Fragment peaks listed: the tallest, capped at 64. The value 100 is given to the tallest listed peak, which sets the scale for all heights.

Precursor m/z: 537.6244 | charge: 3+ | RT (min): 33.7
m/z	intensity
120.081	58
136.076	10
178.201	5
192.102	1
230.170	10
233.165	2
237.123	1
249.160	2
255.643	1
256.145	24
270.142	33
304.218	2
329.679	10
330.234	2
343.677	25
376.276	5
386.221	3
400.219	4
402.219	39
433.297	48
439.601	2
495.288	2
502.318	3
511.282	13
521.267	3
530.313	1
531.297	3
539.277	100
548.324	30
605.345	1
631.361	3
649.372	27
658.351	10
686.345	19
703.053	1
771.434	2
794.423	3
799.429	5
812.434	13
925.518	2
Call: (tmt)-GDHFLYTN(deam)GK(tmt), 0.99
Calculated monoisotopic mass: 1609.8506 Da; Error: +0.5 ppm; Bonds covered: 8 of 9; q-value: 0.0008; From protein: WD repeat-containing protein 1 (Wdr1, O88342); Residues: 29-38; Protein's organism: Mus musculus
Peak assignments:
120.081  imm. F
136.076  imm. Y
230.170  cleaved tag
270.142  b3²⁺
343.677  b4²⁺
376.276  y1
400.219  b5²⁺
402.219  b2
433.297  y2
511.282  a3
521.267  b3-H2O
530.313  y3-H2O
531.297  y3-NH3
539.277  b3
548.324  y3
631.361  y4-H2O
649.372  y4
658.351  a4
686.345  b4
771.434  a5
794.423  y5-H2O
799.429  b5
812.434  y5
925.518  y6

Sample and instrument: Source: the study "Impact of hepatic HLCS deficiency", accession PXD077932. Sample organism: Mus musculus. Protein digestion was performed with trypsin. Instrument and fragmentation method: Orbitrap Fusion Lumos, HCD.